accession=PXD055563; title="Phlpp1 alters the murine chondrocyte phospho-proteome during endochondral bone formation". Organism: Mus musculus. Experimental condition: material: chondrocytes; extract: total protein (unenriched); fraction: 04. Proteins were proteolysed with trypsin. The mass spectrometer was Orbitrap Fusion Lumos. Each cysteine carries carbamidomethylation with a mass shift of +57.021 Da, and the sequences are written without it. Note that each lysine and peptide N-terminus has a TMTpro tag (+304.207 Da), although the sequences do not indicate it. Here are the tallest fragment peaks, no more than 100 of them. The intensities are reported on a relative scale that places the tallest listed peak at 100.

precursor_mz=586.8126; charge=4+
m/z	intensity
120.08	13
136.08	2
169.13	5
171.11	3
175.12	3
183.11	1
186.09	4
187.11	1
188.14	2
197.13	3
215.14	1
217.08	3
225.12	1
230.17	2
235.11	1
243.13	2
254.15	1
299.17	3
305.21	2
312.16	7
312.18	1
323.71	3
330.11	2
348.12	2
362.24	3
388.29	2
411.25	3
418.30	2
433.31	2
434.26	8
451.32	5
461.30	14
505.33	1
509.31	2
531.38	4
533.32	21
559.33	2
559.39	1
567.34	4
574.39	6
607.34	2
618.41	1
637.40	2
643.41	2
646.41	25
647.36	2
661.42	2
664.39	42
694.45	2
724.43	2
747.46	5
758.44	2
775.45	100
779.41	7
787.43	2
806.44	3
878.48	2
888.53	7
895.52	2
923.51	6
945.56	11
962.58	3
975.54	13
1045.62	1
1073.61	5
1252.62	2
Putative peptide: GVLSDFMTDVPVDPGVVHR [99%]
Elemental formula: C98[13C]7H167N25[15N]2O31S | Monoisotopic mass: 2343.2218 Da | Matched intensity: 36% | Bonds covered: 13 of 18 | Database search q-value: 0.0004 | Protein match: Tumor protein D54 (Tpd52l2, Q9CYZ2) | Residues: 16-34 | Neutral mass: 2343.221 Da | Order taken from the database: D5-F6, M7-V10, G15-V16
Ion assignments: 664.39: y6 | 461.30: b2 | 975.54: y9 | 120.08: immonium F | 312.16: internal DVP | 779.41: y7 | 923.51: b6 | 574.39: b3 | 567.34: y5 | 362.24: b1 | 175.12: y1 | 411.25: y3 | 661.42: b4 | 305.21: whole tag | 348.12: internal MTD | 433.31: a2 | 647.36: y6-NH3 | 643.41: b4-H2O | 330.11: internal MTD-H2O | 1252.62: b9-H2O | 895.52: a6 | 758.44: b5-H2O | 878.48: y8 | 254.15: internal PGV | 312.18: y2